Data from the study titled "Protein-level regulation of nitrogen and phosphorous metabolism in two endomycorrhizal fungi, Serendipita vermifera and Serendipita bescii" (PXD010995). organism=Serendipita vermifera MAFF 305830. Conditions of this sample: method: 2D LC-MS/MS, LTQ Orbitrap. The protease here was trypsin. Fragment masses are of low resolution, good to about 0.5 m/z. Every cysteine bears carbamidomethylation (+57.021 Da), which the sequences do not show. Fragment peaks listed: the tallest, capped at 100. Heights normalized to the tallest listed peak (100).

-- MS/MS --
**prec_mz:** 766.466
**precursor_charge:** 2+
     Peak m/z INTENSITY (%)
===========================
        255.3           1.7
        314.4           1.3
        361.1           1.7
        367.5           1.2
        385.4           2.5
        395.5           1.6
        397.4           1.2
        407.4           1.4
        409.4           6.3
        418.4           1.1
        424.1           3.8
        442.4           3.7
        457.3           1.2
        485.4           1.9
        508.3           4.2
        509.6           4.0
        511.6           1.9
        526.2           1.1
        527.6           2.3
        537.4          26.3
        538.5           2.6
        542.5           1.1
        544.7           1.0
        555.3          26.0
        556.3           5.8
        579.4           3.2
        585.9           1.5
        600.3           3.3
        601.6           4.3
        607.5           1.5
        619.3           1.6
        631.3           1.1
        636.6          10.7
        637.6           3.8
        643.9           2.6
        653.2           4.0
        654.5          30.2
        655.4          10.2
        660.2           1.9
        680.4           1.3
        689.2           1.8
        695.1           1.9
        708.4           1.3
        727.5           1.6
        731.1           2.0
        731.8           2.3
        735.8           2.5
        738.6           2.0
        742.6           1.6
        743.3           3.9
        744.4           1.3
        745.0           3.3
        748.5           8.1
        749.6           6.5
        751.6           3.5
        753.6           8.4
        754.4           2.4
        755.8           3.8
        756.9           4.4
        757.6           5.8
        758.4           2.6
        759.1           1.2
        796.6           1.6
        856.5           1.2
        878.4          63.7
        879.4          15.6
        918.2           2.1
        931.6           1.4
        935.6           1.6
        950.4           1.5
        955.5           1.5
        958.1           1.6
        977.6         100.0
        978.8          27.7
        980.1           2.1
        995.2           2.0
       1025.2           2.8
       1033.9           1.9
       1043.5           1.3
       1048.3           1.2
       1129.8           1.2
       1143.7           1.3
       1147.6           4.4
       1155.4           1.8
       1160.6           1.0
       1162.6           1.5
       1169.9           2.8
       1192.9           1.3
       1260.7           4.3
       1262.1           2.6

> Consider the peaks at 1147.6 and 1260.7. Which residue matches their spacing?
The peaks are 113.1 apart, matching leucine or isoleucine (L/I) with residue mass 113.1.

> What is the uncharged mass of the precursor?
Neutral mass: 1530.917 Da; formula: (m/z − 1.00728) × 2.

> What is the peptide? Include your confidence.
VIQTIVPPEAVLPR (high)

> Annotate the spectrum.
mz,ion
424.1,b(4)-H2O
537.4,y(5)-H2O or b(5)-H2O
555.3,y(5) or b(5)
654.5,b(6)
655.4,b(6) iso1
878.4,y(8)
879.4,y(8) iso1
977.6,y(9)
978.8,y(9) iso1
1147.6,b(11)
1260.7,b(12)

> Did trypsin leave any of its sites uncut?
There are none.

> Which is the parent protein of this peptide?
Phytase-like domain-containing protein (M408DRAFT_6128, A0A0C3BKR2), residues 215 to 228.

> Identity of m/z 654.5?
The signal at m/z 654.5 corresponds to b(6), namely the first 6 residues (VIQTIV), charge 1+.

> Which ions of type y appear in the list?
y8 and y9.